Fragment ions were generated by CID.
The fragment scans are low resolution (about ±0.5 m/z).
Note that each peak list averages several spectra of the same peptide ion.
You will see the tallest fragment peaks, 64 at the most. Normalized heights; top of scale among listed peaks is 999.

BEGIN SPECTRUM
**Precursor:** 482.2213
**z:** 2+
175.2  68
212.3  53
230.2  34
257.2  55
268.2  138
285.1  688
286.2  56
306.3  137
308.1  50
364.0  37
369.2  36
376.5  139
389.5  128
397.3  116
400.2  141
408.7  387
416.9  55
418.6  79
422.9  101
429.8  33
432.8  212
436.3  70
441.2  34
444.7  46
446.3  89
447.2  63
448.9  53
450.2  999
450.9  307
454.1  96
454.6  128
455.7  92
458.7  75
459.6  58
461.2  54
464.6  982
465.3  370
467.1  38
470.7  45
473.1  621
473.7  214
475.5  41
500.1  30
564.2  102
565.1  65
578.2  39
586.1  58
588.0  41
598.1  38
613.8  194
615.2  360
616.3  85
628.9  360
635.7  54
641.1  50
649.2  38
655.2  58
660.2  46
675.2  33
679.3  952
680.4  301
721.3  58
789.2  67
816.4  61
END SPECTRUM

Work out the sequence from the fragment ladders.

The precursor at m/z 482.2213 with charge 2+ has a neutral mass of 962.428 Da.

y series | from C-terminus | start H2O + H+ (19.018):
y1 175.2: +156.2 = R
y ion 564.2: +389.0 = unidentified residues
y ion 679.3: +115.1 = D
y ion 816.4: +137.1 = H
Between the last y ion and the whole peptide (MH+): 147.0 = F

b ions read from the N-terminal end; the starting point is a proton (1.007):
b2 285.1: +284.1 = a gap that fits F + H, or H + M(+15.99), or K/Q + R (order open)
b3 400.2: +115.1 = D
b5 660.2: +260.0 = a gap that fits E + M, or F + L/I, or L/I + M(+15.99), or P + Y (order open)
b6 789.2: +129.0 = E
Gap between the last b ion and the whole peptide (MH+, less water): 156.2 = R

Putting the steps together: FHD[260.0 Da]ER. This is not a full sequence.

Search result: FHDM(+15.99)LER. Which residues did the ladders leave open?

Gap 260.0 -> M(+15.99)L (260.119)
Total: 962.428 Da calculated, 962.428 Da from the precursor.

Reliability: 99%
What each peak is: {"y1": 175.2, "a2": 257.2, "b2": 285.1, "b3": 400.2, "y6++": 408.7, "parent-H2O++": 473.1, "y4": 564.2, "b5": 660.2, "y5": 679.3, "y5 13C": 680.4, "b6": 789.2, "y6": 816.4}